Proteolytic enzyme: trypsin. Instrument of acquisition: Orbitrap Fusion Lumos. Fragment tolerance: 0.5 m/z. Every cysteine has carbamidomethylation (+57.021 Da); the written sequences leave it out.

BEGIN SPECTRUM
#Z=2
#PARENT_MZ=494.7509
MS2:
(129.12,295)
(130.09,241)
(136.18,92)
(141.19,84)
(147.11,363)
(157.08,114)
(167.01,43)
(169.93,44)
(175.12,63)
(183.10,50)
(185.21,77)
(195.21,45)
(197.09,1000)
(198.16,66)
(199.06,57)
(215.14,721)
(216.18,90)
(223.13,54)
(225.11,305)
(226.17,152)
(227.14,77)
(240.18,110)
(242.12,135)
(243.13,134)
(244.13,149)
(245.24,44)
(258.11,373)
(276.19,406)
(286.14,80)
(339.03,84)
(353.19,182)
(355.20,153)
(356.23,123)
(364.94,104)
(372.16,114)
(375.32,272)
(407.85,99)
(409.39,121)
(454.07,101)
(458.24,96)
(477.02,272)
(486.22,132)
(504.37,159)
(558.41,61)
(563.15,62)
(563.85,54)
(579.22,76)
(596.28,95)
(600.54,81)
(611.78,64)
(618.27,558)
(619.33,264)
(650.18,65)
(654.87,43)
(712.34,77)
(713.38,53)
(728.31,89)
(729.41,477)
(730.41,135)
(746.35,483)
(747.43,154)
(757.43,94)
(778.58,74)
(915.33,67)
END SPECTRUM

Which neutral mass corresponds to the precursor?
987.487 Da, obtained as 2 × (m/z − 1.00728).

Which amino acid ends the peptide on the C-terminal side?
That is lysine (K).

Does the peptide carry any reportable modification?
None to report.

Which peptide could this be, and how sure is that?
ELQNEVEK (strong)

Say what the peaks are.
129.12 y1-H2O, 147.11 y1, 215.14 a2, 225.11 b2-H2O, 243.13 b2, 258.11 y2-H2O, 276.19 y2, 353.19 b3-H2O, 375.32 y3, 504.37 y4, 596.28 b5-H2O, 618.27 y5, 619.33 y5 M+1, 713.38 b6, 728.31 y6-H2O, 746.35 y6, 747.43 y6 M+1

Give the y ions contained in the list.
y1, y2, y3, y4, y5 and y6.